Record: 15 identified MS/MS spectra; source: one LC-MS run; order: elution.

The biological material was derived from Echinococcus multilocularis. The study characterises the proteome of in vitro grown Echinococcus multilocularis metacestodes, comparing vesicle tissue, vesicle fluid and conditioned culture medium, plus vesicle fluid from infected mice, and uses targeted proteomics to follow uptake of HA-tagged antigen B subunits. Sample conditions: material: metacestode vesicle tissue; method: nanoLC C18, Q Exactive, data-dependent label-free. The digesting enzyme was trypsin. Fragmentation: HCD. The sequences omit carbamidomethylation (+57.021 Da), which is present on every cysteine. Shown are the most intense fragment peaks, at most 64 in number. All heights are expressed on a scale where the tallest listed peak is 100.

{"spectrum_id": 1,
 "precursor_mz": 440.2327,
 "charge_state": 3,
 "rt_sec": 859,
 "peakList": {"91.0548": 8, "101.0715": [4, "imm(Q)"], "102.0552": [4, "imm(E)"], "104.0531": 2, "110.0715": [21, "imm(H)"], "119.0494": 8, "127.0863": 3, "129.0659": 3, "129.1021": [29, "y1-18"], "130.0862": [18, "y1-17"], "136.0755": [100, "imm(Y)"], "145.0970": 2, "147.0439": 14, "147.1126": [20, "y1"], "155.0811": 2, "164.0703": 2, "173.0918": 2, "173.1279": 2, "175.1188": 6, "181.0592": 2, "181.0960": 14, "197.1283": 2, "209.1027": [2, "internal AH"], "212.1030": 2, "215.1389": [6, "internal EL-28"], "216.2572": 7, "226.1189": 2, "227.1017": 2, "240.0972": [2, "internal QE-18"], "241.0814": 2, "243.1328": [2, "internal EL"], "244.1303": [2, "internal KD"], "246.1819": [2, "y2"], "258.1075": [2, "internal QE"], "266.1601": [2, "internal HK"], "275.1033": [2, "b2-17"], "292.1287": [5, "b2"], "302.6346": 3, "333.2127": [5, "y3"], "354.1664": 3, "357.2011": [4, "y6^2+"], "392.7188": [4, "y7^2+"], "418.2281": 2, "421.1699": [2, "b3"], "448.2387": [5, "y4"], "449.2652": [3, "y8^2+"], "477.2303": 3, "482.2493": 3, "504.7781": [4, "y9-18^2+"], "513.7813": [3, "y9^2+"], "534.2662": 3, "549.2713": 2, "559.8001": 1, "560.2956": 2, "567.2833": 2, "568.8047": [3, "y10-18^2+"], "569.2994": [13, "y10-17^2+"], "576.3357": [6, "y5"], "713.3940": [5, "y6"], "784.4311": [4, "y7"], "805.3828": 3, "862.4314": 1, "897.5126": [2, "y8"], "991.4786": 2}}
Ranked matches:
1. YQELAHKDSVK isolated at M+1 (confident)
Matched intensity: 71%
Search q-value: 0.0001
Source protein: Tyrosine--tRNA ligase (EmuJ_000901500, A0A068YGL1)
Precursor neutral mass: 1317.676 Da (M+1 peak)

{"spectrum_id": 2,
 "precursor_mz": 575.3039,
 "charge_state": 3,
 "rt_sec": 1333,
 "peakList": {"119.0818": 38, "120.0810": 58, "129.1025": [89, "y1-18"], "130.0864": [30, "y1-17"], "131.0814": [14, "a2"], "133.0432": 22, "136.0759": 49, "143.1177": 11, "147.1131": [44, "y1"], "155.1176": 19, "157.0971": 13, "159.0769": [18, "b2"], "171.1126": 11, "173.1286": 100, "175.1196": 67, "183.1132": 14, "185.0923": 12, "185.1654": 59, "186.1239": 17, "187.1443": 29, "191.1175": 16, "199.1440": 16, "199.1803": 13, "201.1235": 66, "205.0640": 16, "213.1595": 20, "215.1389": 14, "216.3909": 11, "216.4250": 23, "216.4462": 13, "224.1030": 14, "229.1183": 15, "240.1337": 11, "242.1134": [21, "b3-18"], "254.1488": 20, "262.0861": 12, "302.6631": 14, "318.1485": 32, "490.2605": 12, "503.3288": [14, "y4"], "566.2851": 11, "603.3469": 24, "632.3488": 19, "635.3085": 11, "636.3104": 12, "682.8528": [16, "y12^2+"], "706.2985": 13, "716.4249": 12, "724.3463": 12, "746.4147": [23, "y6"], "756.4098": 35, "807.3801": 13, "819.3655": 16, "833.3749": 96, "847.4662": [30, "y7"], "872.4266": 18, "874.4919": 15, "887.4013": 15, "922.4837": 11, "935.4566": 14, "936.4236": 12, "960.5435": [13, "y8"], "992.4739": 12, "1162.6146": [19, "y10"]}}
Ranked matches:
1. ASTVTTSDLTNESLRK isolated at M+1 (confident)
Matched intensity: 21%
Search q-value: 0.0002
Source protein: Endoplasmin (EmuJ_001043900, A0A068YD70)
Precursor neutral mass: 1722.890 Da (M+1 peak)

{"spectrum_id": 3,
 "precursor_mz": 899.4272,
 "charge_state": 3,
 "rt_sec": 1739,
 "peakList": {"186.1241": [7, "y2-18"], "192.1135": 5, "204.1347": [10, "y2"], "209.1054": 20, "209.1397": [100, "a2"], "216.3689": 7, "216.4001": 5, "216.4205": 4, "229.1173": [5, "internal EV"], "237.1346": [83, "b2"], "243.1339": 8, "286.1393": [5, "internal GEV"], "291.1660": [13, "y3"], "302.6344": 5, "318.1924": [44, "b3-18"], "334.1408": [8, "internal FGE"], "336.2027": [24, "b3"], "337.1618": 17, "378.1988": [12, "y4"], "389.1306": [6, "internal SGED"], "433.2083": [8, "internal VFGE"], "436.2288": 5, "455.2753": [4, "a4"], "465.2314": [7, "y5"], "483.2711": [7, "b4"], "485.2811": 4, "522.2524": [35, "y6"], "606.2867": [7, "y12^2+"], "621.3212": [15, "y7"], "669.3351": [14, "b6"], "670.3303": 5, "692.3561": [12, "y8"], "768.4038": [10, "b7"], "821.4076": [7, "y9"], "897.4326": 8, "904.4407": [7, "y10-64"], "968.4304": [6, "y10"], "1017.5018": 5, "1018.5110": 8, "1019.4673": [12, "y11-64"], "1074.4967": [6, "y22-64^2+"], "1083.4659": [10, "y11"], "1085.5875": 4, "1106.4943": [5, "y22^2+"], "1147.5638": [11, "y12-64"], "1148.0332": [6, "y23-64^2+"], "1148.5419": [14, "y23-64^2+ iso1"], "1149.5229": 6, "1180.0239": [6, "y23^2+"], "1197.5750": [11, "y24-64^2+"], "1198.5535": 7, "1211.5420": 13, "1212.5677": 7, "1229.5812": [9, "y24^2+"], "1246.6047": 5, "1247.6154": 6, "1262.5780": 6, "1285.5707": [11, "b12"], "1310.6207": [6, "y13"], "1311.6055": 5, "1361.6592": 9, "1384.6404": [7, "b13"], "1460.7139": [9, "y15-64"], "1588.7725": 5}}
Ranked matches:
1. HVVFGEVESGEDVVKDM[+15.9949]EAVGSSSGK isolated at M+2 (confident)
Matched intensity: 76%
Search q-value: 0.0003
Source protein: Peptidyl-prolyl cis-trans isomerase (EmuJ_000920600, A0A068YAK8)
Precursor neutral mass: 2695.260 Da (M+2 peak)

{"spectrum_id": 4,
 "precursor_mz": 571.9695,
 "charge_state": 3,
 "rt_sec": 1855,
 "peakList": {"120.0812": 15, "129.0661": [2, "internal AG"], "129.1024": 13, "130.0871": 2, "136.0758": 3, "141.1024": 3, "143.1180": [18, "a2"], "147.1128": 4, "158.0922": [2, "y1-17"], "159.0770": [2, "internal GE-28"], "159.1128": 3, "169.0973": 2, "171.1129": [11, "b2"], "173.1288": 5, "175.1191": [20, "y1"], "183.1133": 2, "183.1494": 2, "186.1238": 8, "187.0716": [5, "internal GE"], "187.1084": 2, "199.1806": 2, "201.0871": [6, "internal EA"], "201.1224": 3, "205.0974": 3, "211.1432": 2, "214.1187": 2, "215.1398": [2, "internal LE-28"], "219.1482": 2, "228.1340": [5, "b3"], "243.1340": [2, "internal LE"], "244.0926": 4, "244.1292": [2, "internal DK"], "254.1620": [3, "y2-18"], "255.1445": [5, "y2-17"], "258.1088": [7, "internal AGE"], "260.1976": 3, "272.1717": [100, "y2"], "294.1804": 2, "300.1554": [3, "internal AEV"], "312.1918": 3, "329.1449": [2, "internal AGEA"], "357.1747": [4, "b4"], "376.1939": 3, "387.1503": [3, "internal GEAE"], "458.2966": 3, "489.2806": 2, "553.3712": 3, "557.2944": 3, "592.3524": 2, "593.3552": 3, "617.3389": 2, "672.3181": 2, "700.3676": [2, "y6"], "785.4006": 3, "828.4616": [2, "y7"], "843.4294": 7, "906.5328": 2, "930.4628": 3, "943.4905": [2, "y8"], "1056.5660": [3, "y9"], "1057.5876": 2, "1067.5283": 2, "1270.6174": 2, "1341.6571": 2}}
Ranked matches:
1. VAGEAEVLDKLEADPR isolated at M+2 (confident)
Matched intensity: 61%
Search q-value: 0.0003
Source protein: histidine--tRNA ligase (EmuJ_001008100, A0A068YCT0)
Precursor neutral mass: 1712.887 Da (M+2 peak)

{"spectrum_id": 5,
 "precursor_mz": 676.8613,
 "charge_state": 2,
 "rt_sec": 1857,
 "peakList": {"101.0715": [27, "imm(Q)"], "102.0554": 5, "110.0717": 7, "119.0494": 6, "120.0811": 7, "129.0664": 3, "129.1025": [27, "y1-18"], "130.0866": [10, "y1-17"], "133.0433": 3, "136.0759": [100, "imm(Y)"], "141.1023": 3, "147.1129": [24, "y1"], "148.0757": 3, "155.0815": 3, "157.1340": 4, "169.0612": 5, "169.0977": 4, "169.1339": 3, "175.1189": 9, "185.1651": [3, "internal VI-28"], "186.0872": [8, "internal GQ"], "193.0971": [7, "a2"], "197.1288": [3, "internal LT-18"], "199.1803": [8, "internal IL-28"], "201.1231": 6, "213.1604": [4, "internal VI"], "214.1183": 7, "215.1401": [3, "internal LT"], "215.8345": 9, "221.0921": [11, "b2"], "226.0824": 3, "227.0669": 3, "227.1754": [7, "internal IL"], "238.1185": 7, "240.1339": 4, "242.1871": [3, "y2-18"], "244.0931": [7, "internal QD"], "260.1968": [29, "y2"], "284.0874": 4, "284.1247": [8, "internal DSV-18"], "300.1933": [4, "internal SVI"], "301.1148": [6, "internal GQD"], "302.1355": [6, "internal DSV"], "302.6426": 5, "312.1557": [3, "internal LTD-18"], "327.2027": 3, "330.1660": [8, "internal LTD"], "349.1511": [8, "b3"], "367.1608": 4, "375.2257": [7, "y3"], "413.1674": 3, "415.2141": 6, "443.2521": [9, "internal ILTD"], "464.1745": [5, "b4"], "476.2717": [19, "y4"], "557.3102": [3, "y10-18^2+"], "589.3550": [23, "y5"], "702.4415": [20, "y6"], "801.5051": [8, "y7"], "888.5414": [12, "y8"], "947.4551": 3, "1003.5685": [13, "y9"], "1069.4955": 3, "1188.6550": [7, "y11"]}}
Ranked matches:
1. YGQDSVILTDIK isolated at M+1 (confident)
Matched intensity: 77%
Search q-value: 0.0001
Source protein: L-threonine 3-dehydrogenase, mitochondrial (EmuJ_000511900, A0A068Y017)
Precursor neutral mass: 1351.708 Da (M+1 peak)

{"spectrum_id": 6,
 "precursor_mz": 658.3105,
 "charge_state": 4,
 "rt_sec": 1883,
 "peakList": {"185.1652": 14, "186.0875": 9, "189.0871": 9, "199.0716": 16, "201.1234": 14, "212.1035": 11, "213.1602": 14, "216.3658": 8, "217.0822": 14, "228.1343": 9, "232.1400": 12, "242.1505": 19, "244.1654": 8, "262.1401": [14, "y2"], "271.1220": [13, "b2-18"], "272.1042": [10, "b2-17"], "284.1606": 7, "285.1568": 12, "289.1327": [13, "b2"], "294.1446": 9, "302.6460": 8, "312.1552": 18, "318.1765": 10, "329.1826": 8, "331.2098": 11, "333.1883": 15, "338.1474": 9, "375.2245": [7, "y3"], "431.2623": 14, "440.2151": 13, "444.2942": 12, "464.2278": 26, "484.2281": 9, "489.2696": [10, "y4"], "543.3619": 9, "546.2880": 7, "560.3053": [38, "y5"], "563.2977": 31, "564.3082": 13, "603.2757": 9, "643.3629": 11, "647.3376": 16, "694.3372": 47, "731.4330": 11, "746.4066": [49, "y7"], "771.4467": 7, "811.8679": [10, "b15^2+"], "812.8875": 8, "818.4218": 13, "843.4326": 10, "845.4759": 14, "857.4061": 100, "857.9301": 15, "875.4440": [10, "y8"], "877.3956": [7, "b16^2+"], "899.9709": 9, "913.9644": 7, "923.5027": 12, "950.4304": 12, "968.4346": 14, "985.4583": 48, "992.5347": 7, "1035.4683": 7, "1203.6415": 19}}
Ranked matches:
1. CKPGDFGPELHPETGMESVANIDK isolated at M+2 (fairly confident)
Matched intensity: 18%
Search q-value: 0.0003
Precursor neutral mass: 2629.213 Da (M+2 peak)

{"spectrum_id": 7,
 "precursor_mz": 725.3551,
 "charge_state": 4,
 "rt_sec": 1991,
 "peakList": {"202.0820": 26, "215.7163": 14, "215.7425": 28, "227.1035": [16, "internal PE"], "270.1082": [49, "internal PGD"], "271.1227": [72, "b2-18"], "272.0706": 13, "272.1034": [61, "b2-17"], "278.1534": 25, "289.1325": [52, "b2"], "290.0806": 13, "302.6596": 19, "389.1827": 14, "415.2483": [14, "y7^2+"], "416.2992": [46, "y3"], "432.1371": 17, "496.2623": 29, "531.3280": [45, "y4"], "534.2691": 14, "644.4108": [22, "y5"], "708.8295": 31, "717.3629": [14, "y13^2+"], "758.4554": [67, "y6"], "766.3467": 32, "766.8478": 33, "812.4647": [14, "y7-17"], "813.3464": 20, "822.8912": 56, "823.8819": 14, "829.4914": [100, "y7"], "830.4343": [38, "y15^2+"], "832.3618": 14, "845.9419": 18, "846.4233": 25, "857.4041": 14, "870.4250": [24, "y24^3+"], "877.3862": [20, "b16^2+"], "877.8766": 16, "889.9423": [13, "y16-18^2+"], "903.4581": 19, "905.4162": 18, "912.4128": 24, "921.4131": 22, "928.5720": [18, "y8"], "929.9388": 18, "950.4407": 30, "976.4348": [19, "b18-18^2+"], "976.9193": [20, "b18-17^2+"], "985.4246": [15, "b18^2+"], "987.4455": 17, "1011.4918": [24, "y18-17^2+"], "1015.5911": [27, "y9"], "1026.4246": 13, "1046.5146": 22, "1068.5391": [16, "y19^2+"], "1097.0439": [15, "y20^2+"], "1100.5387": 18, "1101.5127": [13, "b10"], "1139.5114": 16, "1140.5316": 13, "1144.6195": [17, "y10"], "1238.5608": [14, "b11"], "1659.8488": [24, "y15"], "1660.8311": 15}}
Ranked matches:
1. CKPGDFGPELHPETGMESVANIDKLR isolated at M+1 (confident)
Matched intensity: 55%
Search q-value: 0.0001
Precursor neutral mass: 2897.391 Da (M+1 peak)

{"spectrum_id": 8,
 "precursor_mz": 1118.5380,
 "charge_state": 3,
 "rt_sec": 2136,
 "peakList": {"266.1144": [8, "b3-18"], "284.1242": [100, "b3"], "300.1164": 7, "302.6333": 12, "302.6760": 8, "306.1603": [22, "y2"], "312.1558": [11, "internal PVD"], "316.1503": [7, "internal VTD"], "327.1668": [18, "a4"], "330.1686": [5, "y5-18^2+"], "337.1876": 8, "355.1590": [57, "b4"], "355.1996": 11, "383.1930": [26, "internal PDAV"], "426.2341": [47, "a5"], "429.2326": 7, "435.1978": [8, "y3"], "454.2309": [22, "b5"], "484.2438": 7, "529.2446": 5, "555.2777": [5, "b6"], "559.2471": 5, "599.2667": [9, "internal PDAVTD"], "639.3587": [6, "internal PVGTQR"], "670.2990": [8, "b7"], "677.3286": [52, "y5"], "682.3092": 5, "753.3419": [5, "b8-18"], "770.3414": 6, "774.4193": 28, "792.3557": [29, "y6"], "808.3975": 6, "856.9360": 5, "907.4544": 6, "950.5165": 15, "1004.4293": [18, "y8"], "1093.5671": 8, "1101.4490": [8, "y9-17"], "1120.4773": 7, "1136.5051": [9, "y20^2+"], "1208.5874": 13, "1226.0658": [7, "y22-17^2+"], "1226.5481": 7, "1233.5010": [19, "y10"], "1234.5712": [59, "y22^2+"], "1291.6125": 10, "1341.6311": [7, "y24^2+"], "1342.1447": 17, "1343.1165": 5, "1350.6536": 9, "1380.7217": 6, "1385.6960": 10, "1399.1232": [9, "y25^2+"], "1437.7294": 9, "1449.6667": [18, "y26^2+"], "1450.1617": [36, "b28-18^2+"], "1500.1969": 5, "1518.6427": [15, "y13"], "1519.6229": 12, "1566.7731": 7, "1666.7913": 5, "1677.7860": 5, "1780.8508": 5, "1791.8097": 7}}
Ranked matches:
1. APDAVTDTLPVGTQRPVDVADDNPDDLEEMR isolated at M+2 (fairly confident)
Matched intensity: 70%
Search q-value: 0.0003
Source protein: Hypothetical transcript (A0A087W213)
Precursor neutral mass: 3352.592 Da (M+2 peak)

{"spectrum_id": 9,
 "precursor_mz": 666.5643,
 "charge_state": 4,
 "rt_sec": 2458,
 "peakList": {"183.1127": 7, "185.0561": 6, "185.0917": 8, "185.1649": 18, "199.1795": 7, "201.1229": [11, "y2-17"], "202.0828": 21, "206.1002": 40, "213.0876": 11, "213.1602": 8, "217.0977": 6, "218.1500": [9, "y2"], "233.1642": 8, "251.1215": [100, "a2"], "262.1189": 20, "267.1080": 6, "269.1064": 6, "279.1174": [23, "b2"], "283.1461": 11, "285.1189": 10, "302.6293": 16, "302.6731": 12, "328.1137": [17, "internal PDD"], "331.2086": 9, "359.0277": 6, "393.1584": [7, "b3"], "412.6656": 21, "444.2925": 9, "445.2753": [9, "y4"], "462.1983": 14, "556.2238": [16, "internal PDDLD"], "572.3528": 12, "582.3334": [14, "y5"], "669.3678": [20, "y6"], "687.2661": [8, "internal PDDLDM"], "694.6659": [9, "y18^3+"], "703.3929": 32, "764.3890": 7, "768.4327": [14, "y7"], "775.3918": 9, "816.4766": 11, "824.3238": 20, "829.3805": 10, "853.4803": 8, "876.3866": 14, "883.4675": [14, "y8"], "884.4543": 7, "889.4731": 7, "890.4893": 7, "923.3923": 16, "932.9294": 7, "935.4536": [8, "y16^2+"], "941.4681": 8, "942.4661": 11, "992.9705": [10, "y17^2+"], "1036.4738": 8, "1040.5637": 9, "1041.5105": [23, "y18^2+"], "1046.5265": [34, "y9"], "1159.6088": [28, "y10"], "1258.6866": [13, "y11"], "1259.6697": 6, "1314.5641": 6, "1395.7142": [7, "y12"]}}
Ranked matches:
1. MFNSTPDDLDMHVIYDVSHNIAK isolated at M+1 (confident)
Matched intensity: 44%
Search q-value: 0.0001
Source protein: RNA-splicing ligase RtcB homolog (EmuJ_001000200, A0A068YG30)
Precursor neutral mass: 2662.228 Da (M+1 peak)

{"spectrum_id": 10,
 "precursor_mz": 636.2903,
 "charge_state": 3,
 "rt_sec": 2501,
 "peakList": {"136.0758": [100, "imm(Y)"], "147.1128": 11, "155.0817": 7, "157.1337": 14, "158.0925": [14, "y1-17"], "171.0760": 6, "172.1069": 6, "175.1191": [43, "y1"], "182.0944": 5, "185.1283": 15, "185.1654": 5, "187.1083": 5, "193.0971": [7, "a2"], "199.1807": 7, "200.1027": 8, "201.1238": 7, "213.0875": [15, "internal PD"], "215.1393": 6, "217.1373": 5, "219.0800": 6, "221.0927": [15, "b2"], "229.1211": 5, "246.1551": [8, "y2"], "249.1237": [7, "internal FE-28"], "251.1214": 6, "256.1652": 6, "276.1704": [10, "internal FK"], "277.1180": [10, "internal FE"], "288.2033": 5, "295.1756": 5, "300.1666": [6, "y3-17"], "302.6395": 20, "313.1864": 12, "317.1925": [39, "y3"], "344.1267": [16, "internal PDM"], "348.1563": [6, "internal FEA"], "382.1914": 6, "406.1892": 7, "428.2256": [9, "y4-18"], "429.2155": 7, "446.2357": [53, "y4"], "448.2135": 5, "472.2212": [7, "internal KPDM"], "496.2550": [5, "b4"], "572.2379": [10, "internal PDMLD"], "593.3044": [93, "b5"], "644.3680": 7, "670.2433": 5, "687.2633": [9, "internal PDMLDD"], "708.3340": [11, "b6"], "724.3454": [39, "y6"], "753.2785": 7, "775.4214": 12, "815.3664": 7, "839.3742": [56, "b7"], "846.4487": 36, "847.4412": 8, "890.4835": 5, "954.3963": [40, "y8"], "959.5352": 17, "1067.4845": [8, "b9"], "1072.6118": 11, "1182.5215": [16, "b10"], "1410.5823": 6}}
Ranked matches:
1. YGFKPDMLDDMFEAAR isolated at M+1 (confident)
Matched intensity: 67%
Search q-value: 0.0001
Source protein: Eukaryotic translation initiation factor 3 subunit E (A0A068Y1Y4)
Precursor neutral mass: 1905.849 Da (M+1 peak)

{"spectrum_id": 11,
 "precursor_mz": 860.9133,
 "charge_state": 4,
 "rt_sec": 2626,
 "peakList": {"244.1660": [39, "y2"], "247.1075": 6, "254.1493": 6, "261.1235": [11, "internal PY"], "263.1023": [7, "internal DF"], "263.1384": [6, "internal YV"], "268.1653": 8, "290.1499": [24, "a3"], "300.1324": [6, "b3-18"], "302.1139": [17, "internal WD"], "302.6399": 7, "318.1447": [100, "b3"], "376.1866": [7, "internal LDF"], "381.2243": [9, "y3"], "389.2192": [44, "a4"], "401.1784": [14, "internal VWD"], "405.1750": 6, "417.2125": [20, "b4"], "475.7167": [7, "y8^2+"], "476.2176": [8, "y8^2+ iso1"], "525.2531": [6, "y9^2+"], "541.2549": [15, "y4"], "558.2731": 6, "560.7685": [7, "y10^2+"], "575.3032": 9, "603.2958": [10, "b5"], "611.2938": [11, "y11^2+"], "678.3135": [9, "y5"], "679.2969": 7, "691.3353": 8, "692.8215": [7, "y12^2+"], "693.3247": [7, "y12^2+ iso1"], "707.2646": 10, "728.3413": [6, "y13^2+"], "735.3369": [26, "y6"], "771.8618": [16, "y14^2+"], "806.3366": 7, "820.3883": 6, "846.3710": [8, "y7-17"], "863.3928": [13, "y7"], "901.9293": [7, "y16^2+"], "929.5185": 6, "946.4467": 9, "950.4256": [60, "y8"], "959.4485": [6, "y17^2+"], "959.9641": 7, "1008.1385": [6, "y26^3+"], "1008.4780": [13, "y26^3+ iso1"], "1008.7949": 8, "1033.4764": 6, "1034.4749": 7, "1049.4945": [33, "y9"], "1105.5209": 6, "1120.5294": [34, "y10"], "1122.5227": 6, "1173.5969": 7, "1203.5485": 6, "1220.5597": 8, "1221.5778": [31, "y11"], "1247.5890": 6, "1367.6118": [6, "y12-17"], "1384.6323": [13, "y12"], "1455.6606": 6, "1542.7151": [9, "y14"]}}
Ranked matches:
1. GPYVWDVEGNKYLDFLSAYTAVSQGHCHPK isolated at M+2 (fairly confident)
2. GPYVWDVEGN[+0.9840]KYLDFLSAYTAVSQGHCHPK isolated at M+1 (doubtful)
Either deamidation, or the instrument picked a heavier isotope.
Matched intensity: 80%
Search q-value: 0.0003
Source protein: Ornithine aminotransferase (EmuJ_001032200, U6I0U1)
Precursor neutral mass: 3439.624 Da (M+2 peak)

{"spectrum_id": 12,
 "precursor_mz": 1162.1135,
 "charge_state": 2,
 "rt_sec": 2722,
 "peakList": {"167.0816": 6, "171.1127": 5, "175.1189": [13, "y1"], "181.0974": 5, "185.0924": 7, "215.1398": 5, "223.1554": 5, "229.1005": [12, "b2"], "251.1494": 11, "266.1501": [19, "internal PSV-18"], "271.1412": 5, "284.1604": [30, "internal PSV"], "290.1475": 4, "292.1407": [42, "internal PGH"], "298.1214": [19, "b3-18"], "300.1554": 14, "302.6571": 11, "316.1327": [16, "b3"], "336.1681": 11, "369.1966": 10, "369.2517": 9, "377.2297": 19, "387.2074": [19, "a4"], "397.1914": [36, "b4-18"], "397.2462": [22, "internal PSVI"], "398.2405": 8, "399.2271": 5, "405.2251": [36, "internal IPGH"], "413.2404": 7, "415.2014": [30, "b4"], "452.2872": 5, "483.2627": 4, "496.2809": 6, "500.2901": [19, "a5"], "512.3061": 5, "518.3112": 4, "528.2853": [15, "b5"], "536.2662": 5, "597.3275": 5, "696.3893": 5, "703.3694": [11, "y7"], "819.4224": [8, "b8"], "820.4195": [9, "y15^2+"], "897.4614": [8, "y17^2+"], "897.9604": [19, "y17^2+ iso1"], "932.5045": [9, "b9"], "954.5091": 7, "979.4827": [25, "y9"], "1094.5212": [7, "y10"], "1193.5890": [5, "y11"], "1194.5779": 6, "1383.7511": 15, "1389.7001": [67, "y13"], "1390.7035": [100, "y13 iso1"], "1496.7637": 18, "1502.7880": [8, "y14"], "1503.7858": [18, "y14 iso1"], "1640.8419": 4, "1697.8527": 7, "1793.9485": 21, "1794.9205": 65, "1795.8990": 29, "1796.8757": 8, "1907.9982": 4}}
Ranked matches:
1. MPSVIPGHLPVVDFEAALSGER isolated at M+2 (fairly confident)
Matched intensity: 63%
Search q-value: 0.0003
Source protein: Lipase maturation factor (EmuJ_000995800, A0A068YFY9)
Precursor neutral mass: 2322.212 Da (M+2 peak)

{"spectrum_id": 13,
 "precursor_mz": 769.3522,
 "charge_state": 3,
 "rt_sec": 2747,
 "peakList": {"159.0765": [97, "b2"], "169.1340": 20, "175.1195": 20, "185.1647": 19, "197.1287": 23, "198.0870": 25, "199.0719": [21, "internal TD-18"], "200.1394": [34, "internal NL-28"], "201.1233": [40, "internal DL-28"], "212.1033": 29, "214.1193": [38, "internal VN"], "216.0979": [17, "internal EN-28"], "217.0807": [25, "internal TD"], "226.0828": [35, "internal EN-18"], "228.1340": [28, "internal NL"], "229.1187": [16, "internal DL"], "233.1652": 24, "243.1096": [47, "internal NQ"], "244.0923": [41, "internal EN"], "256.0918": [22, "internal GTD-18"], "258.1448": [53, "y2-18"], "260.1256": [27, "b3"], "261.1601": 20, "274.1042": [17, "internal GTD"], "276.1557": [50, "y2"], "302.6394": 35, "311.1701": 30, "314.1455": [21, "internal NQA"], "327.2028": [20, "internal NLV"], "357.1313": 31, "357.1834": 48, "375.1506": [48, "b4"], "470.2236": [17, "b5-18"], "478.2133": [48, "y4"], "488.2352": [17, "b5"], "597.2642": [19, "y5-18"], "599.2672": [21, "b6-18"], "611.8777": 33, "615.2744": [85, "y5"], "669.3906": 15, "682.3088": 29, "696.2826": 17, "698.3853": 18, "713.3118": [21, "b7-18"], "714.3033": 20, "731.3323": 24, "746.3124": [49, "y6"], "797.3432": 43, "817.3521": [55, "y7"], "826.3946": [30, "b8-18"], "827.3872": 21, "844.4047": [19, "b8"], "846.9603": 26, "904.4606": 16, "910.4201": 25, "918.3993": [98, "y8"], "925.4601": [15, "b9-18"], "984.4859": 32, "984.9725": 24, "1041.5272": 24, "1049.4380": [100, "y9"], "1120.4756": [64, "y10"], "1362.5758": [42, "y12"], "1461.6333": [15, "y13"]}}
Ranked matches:
1. TGTDLENLVNQAMTAMHSDEK isolated at M+1 (confident)
Matched intensity: 67%
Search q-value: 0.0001
Source protein: Innexin (inx, A0A087W211)
Precursor neutral mass: 2305.035 Da (M+1 peak)

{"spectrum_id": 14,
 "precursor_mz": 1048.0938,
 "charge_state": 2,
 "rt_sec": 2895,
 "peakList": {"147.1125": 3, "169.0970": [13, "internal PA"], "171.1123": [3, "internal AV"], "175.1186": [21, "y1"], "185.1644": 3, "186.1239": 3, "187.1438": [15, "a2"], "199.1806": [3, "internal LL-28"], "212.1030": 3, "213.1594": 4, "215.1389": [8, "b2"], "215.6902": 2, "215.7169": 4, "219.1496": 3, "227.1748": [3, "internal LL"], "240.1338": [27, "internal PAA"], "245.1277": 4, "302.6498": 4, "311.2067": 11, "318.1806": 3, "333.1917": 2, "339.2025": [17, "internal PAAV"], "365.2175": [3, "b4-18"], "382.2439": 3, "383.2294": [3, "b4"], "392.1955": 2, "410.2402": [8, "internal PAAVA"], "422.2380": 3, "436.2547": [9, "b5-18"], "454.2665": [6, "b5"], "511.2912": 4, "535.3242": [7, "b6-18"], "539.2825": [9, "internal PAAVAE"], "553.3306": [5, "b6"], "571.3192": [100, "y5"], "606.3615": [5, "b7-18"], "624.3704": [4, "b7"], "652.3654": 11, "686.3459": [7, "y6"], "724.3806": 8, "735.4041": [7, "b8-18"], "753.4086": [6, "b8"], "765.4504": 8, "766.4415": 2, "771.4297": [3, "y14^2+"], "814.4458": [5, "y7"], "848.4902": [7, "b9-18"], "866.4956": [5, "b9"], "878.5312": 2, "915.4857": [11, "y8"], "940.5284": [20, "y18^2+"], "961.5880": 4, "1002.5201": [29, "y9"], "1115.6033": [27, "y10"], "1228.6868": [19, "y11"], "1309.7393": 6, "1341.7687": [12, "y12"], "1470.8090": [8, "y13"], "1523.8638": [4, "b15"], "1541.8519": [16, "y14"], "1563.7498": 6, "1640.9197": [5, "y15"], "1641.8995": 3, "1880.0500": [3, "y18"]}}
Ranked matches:
1. TLPAAVAELLLSTKDPLADR isolated at M+1 (confident)
Matched intensity: 81%
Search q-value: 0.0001
Precursor neutral mass: 2094.173 Da (M+1 peak)

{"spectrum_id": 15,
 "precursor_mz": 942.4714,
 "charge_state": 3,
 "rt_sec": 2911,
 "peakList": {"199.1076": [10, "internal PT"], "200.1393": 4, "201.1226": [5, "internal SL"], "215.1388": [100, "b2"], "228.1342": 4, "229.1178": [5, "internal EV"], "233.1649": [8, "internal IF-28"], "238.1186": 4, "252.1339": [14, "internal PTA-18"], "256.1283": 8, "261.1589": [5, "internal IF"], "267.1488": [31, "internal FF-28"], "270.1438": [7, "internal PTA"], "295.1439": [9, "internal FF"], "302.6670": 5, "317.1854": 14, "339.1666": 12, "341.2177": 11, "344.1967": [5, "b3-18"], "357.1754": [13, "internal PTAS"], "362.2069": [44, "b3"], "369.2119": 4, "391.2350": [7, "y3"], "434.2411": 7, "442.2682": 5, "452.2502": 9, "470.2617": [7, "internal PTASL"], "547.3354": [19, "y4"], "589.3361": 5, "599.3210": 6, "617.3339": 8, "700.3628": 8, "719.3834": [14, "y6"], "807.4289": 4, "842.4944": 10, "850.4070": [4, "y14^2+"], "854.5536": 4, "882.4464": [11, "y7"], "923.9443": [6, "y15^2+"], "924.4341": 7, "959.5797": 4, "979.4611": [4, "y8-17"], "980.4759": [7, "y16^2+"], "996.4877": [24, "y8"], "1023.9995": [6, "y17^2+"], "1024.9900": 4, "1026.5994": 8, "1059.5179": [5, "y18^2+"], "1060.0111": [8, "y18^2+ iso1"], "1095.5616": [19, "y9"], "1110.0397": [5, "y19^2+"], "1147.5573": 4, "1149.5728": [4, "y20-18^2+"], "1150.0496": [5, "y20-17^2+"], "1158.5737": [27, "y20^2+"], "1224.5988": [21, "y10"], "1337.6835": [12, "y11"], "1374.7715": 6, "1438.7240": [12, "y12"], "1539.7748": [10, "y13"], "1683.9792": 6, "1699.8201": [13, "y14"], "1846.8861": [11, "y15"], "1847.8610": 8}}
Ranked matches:
1. TIFFPTASLFCTTLEVNYGDRPFK isolated at M+1 (confident)
Matched intensity: 74%
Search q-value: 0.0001
Source protein: SPRY domain containing protein (EmuJ_000446700, A0A068XYB7)
Precursor neutral mass: 2824.392 Da (M+1 peak)